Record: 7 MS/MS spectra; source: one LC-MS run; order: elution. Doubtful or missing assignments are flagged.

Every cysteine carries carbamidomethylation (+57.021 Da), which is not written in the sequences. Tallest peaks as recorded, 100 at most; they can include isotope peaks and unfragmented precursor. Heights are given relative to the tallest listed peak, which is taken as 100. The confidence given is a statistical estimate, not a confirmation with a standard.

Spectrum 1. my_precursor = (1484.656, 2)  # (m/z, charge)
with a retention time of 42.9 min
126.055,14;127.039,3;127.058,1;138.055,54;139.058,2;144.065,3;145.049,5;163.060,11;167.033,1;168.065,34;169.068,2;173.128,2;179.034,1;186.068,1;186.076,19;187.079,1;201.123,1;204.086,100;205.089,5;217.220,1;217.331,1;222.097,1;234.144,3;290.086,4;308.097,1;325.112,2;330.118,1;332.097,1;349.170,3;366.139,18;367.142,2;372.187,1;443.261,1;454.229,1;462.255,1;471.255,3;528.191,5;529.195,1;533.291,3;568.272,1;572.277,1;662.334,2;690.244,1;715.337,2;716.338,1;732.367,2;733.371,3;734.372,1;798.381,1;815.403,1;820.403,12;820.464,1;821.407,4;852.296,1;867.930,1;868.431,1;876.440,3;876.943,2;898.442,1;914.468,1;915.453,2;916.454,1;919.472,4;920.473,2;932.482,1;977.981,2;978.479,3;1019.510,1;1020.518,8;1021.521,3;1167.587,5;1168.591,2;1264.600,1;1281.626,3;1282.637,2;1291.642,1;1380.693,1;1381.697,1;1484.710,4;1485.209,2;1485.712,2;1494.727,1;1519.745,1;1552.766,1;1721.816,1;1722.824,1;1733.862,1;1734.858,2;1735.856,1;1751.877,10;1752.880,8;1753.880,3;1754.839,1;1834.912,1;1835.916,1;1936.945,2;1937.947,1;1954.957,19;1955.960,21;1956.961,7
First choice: SLGNVNFTVSAEALDSK plus an N-glycan near 1216 Da; its composition is open
Match probability: 0.90
Fragment annotation:
y2 +SK	234.144
y3 +D	349.170
y4 +L	462.255
y5 +A	533.291
y6 +E	662.334
y7 +A	733.371
y8 +S	820.403
y9 +V	919.472
y10 +T	1020.518
y11 +F	1167.587
y12 +N	1281.626
b2 +SL	201.123
b4 +GN	372.187
b5 +V	471.255
b7 +NF	732.367
b9 +TV	932.482
b6-17	568.272
b7-17	715.337
b9-18	914.468
b9-17	915.453
a2	173.128
a5	443.261
oxonium HexNAc fragment	138.055
oxonium HexNAc fragment	144.065
oxonium HexNAc-2H2O	168.065
oxonium HexNAc-H2O	186.076
oxonium HexNAc	204.086
oxonium HexHexNAc	366.139
oxonium Hex2HexNAc	528.191
Y0^2	876.440
Y1^2	977.981
Y0	1751.877
Y1	1954.957
oxonium HexNAc fragment iso1	139.058
oxonium HexNAc-2H2O iso1	169.068
oxonium HexNAc-H2O iso1	187.079
oxonium HexNAc iso1	205.089
oxonium HexHexNAc iso1	367.142
oxonium Hex2HexNAc iso1	529.195
b7-17 iso1	716.338
y7 iso1	734.372
y8 iso1	821.407
Y0^2 iso1	876.943
b9-17 iso1	916.454
y9 iso1	920.473
Y1^2 iso1	978.479
y10 iso1	1021.521
y11 iso1	1168.591
y12 iso1	1282.637
Y0 iso1	1752.880
Y0 iso2	1753.880
Y1 iso1	1955.960
Y1 iso2	1956.961

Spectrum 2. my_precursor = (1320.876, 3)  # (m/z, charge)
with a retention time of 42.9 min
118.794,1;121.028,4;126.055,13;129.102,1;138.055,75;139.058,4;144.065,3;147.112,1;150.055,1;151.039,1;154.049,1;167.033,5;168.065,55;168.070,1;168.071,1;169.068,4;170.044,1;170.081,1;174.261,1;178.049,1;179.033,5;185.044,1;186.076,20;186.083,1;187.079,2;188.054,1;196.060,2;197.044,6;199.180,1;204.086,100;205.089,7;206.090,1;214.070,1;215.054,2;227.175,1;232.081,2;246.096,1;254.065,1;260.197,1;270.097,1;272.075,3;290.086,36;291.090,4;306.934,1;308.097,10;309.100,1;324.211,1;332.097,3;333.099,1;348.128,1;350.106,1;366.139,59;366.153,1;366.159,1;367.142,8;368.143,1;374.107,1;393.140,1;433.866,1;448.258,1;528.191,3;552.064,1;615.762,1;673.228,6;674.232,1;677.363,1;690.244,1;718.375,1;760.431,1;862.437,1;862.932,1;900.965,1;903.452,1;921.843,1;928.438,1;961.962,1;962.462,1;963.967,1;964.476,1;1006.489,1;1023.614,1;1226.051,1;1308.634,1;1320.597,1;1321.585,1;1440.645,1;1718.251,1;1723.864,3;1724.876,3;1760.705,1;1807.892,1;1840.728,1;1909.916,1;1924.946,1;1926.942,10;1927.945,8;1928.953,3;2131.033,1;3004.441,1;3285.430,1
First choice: not identified

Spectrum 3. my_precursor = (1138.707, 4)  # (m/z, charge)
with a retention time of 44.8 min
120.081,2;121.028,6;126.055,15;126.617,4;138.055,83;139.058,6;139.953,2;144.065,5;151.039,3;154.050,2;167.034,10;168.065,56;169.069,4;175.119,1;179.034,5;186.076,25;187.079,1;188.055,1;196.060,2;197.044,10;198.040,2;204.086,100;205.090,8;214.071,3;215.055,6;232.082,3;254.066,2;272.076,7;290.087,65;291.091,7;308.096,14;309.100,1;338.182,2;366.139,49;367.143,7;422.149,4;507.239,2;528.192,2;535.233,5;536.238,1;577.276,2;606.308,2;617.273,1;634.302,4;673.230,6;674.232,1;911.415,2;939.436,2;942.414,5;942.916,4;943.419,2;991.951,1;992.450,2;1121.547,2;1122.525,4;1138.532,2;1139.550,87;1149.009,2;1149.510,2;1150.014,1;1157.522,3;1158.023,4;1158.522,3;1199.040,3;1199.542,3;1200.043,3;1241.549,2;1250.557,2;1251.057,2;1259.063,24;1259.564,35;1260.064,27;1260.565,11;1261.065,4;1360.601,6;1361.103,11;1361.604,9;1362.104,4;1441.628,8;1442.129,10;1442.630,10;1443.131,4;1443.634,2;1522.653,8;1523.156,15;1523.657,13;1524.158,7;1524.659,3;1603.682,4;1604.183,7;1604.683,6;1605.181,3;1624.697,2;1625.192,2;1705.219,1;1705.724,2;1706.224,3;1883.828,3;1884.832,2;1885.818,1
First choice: FCNIVPTEHCFLGN[Glycan:HexNAc4Hex5NeuGc2]GTEYR as its M+1 isotope
Match probability: 0.90
Elemental formula: C185H284N34O94S2 | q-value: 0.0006
Fragment annotation:
y1 +R	175.119
y2 +Y	338.182
b3 +FCN	422.149
b4 +I	535.233
b5 +V	634.302
b5-17	617.273
a4	507.239
a5	606.308
oxonium HexNAc fragment	138.055
oxonium HexNAc fragment	144.065
oxonium HexNAc-2H2O	168.065
oxonium HexNAc-H2O	186.076
oxonium HexNAc	204.086
oxonium NeuGc-H2O	290.087
oxonium NeuGc	308.096
oxonium HexHexNAc	366.139
oxonium Hex2HexNAc	528.192
Y0^2	1157.522
Y1^2	1259.063
Y2^2	1360.601
Y3^2	1441.628
Y4^2	1522.653
Y5^2	1603.682
imm(F)	120.081
oxonium HexNAc fragment iso1	139.058
oxonium HexNAc-2H2O iso1	169.069
oxonium HexNAc-H2O iso1	187.079
oxonium HexNAc iso1	205.090
oxonium NeuGc-H2O iso1	291.091
oxonium NeuGc iso1	309.100
oxonium HexHexNAc iso1	367.143
b4 iso1	536.238
Y0^2 iso1	1158.023
Y0^2 iso2	1158.522
Y1^2 iso1	1259.564
Y1^2 iso2	1260.064
Y1^2 iso3	1260.565
Y2^2 iso1	1361.103
Y2^2 iso2	1361.604
Y2^2 iso3	1362.104
Y3^2 iso1	1442.129
Y3^2 iso2	1442.630
Y3^2 iso3	1443.131
Y4^2 iso1	1523.156
Y4^2 iso2	1523.657
Y4^2 iso3	1524.158
Y5^2 iso1	1604.183
Y5^2 iso2	1604.683
Y5^2 iso3	1605.181

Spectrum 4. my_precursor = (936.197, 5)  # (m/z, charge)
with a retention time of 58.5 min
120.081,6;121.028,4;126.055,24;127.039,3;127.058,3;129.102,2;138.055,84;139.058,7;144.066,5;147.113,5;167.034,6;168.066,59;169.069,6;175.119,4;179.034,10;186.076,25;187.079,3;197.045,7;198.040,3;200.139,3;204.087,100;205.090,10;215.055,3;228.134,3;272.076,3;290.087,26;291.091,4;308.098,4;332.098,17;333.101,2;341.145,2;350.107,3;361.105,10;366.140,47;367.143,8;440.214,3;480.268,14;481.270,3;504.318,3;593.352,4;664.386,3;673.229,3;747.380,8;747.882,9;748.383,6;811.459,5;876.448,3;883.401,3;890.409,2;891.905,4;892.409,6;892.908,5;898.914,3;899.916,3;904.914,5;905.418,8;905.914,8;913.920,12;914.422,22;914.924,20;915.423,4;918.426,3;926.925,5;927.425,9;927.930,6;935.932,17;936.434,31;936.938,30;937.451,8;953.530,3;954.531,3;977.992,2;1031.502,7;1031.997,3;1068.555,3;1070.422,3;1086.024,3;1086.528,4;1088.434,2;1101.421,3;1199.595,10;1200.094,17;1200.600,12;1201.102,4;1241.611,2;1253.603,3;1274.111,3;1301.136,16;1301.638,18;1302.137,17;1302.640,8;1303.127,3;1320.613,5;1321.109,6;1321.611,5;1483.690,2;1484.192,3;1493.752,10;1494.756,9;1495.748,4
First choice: N[Glycan:HexNAc5Hex4NeuGc2]ISEGFSGIPDNVDAAFALPAHR as its M+1 isotope
Match probability: 0.90
Elemental formula: C192H299N37O97 | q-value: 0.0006
Fragment annotation:
y1 +R	175.119
y4 +PAH	480.268
y5 +L	593.352
y6 +A	664.386
y7 +F	811.459
y9 +AA	953.530
y10 +D	1068.555
y14	1493.752
y14^2	747.380
y19^2	977.992
y21^2 +SE	1086.024
b2 +NI	228.134
a2	200.139
oxonium HexNAc fragment	138.055
oxonium HexNAc fragment	144.066
oxonium HexNAc-2H2O	168.066
oxonium HexNAc-H2O	186.076
oxonium HexNAc	204.087
oxonium NeuGc-H2O	290.087
oxonium NeuGc	308.098
oxonium HexHexNAc	366.140
Y0^2	1199.595
Y1^2	1301.136
Y3^2	1483.690
int(IPDN)	440.214
imm(F)	120.081
oxonium HexNAc fragment iso1	139.058
oxonium HexNAc-2H2O iso1	169.069
oxonium HexNAc-H2O iso1	187.079
oxonium HexNAc iso1	205.090
oxonium NeuGc-H2O iso1	291.091
oxonium HexHexNAc iso1	367.143
y4 iso1	481.270
y14^2 iso1	747.882
y14^2 iso2	748.383
y9 iso1	954.531
y21^2 iso1	1086.528
Y0^2 iso1	1200.094
Y0^2 iso2	1200.600
Y0^2 iso3	1201.102
Y1^2 iso1	1301.638
Y1^2 iso2	1302.137
Y1^2 iso3	1302.640
Y3^2 iso1	1484.192
y14 iso1	1494.756
y14 iso2	1495.748

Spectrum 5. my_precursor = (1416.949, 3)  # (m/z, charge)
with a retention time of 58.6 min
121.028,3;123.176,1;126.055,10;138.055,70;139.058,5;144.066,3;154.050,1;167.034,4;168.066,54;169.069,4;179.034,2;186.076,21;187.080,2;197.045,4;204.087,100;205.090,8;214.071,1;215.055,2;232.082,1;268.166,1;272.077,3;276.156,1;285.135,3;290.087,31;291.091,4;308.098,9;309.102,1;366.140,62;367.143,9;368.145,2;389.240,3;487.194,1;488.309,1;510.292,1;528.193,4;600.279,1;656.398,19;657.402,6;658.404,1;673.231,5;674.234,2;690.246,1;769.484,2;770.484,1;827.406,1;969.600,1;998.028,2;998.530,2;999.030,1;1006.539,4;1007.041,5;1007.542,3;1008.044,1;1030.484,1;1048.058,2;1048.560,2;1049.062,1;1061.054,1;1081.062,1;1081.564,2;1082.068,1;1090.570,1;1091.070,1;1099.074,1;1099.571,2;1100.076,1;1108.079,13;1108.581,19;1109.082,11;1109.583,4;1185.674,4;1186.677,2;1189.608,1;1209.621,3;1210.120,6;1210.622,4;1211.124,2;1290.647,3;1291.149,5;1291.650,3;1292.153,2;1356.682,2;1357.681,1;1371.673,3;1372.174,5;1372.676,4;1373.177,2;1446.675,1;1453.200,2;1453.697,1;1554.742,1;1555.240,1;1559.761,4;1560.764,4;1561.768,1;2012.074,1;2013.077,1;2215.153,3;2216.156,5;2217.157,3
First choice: FHSDLN[Glycan:HexNAc4Hex5NeuGc2]ISESLIPAVIEK
Match probability: 0.90
Elemental formula: C175H282N28O92 | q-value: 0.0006
Fragment annotation:
y2 +EK	276.156
y3 +I	389.240
y6 +PAV	656.398
y7 +I	769.484
y9 +SL	969.600
y11 +SE	1185.674
b2 +FH	285.135
b4 +SD	487.194
b5 +L	600.279
b7 +NI	827.406
b12	1356.682
oxonium HexNAc fragment	138.055
oxonium HexNAc fragment	144.066
oxonium HexNAc-2H2O	168.066
oxonium HexNAc-H2O	186.076
oxonium HexNAc	204.087
oxonium NeuGc-H2O	290.087
oxonium NeuGc	308.098
oxonium HexHexNAc	366.140
oxonium Hex2HexNAc	528.193
Y0^2	1006.539
Y1^2	1108.079
Y2^2	1209.621
Y3^2	1290.647
Y4^2	1371.673
Y0	2012.074
Y1	2215.153
int(PAV)	268.166
int(PAVIE)	510.292
oxonium HexNAc fragment iso1	139.058
oxonium HexNAc-2H2O iso1	169.069
oxonium HexNAc-H2O iso1	187.080
oxonium HexNAc iso1	205.090
oxonium NeuGc-H2O iso1	291.091
oxonium NeuGc iso1	309.102
oxonium HexHexNAc iso1	367.143
oxonium HexHexNAc iso2	368.145
y6 iso1	657.402
y6 iso2	658.404
y7 iso1	770.484
Y0^2 iso1	1007.041
Y0^2 iso2	1007.542
Y0^2 iso3	1008.044
Y1^2 iso1	1108.581
Y1^2 iso2	1109.082
Y1^2 iso3	1109.583
y11 iso1	1186.677
Y2^2 iso1	1210.120
Y2^2 iso2	1210.622
Y2^2 iso3	1211.124
Y3^2 iso1	1291.149
Y3^2 iso2	1291.650
Y3^2 iso3	1292.153
b12 iso1	1357.681
Y4^2 iso1	1372.174
Y4^2 iso2	1372.676
Y4^2 iso3	1373.177
Y0 iso1	2013.077
Y1 iso1	2216.156
Y1 iso2	2217.157

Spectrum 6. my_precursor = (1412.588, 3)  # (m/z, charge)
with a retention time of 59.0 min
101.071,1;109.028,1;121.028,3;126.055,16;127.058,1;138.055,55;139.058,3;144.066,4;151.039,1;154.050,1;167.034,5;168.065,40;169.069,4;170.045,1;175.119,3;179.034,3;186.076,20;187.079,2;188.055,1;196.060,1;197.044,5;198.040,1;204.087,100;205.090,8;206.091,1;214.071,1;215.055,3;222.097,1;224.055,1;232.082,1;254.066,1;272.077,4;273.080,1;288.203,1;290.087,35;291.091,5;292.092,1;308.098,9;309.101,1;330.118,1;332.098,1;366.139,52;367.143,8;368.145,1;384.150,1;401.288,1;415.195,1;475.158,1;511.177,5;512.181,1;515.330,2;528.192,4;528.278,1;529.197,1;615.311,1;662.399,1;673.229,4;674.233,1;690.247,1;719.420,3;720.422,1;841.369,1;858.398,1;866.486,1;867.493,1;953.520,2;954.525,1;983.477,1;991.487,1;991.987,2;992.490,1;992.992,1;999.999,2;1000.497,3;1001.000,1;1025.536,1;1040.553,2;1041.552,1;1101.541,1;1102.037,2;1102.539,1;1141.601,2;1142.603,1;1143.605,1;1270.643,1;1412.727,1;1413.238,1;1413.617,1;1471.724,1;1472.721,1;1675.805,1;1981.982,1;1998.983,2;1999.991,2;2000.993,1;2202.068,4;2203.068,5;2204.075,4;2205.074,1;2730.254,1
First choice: ASQQLSN[Glycan:HexNAc4Hex5NeuGc2]ETSSFGFNLLR
Match probability: 0.90
Elemental formula: C170H271N31O93 | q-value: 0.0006
Fragment annotation:
y1 +R	175.119
y4 +NLL	515.330
y6 +GF	719.420
y7 +F	866.486
y8 +S	953.520
y9 +S	1040.553
y10 +T	1141.601
y13 +SNE	1471.724
b4	415.195
b5 +L	528.278
oxonium HexNAc fragment	138.055
oxonium HexNAc fragment	144.066
oxonium HexNAc-2H2O	168.065
oxonium HexNAc-H2O	186.076
oxonium HexNAc	204.087
oxonium NeuGc-H2O	290.087
oxonium NeuGc	308.098
oxonium HexHexNAc	366.139
oxonium Hex2HexNAc	528.192
Y0^2	999.999
Y1^2	1101.541
Y0	1998.983
Y1	2202.068
imm(Q)	101.071
oxonium HexNAc fragment iso1	139.058
oxonium HexNAc-2H2O iso1	169.069
oxonium HexNAc-H2O iso1	187.079
oxonium HexNAc iso1	205.090
oxonium HexNAc iso2	206.091
oxonium NeuGc-H2O iso1	291.091
oxonium NeuGc-H2O iso2	292.092
oxonium NeuGc iso1	309.101
oxonium HexHexNAc iso1	367.143
oxonium HexHexNAc iso2	368.145
oxonium Hex2HexNAc iso1	529.197
y6 iso1	720.422
y7 iso1	867.493
y8 iso1	954.525
Y0^2 iso1	1000.497
Y0^2 iso2	1001.000
y9 iso1	1041.552
Y1^2 iso1	1102.037
Y1^2 iso2	1102.539
y10 iso1	1142.603
y10 iso2	1143.605
y13 iso1	1472.721
Y0 iso1	1999.991
Y0 iso2	2000.993
Y1 iso1	2203.068
Y1 iso2	2204.075
Y1 iso3	2205.074

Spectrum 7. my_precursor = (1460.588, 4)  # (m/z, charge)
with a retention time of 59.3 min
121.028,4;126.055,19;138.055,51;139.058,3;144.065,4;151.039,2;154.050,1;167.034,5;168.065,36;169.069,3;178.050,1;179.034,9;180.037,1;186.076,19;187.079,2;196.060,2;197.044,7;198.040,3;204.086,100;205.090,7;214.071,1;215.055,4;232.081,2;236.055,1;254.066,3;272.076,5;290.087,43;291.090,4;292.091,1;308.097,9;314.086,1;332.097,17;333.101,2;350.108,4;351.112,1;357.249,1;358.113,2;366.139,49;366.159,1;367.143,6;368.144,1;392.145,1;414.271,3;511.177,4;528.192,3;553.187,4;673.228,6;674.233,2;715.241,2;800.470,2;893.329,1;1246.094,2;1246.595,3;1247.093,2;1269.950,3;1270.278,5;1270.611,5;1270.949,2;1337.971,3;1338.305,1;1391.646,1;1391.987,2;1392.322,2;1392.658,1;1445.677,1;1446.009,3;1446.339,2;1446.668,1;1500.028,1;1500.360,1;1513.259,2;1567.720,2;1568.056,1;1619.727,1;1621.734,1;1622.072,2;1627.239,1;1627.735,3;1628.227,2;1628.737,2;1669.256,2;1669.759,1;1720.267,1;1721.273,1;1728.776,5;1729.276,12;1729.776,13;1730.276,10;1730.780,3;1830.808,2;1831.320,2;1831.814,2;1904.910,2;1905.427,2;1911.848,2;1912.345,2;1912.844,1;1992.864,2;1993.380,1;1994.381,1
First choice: no peptide assigned

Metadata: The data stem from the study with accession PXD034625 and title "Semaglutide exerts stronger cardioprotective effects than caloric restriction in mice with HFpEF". The sample under study is from Mus musculus. Proteins from plasma digested with trypsin, peptides fractionated offline (Dionex Ultimate 3000), separated by Easy-nLC 1200 and measured on Orbitrap Exploris 480 or Q Exactive HF; DDA library runs, DIA for samples. Sample conditions: material: blood plasma. The digestion used trypsin. Fragment ions were generated by HCD.